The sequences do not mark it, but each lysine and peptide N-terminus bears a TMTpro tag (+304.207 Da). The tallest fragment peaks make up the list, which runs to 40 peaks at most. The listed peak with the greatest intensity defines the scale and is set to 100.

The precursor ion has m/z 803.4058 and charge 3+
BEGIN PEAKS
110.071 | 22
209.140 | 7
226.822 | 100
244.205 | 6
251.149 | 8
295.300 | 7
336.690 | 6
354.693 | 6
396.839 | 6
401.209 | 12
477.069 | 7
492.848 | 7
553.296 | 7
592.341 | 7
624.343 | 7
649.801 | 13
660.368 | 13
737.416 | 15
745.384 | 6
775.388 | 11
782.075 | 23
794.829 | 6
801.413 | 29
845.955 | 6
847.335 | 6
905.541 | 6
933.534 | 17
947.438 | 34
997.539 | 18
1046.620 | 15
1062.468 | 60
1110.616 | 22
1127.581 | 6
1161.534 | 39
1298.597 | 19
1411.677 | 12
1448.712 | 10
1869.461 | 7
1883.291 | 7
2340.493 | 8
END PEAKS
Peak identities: y6 at 660.37; y7 at 775.39; y9 at 947.44; y10 at 1062.47; y11 at 1161.53; y12 at 1298.60; y12(2+) at 649.80; y13 at 1411.68; b2 at 553.30; b4 at 801.41; b6 at 997.54; b7 at 1110.62; b8(2+) at 624.34; b4-64 at 737.42; b6-64 at 933.53; b7-64 at 1046.62; parent-64(3+) at 782.08; internal LH at 251.15; imm H at 110.07
Candidates:
  M[Oxidation]TFTPVLHVN[Deamidated]GDDVESAVR, very strong
Modified residues: oxidation on M1 and deamidation on N10; Formula: C98[13C]7H167N25[15N]2O35S; Precursor error: -2.4 ppm; Share of listed intensity explained: 62%; Species: Bdellovibrio bacteriovorus

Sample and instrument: Proteolysis was carried out with trypsin. MS/MS acquired on Orbitrap Fusion Lumos.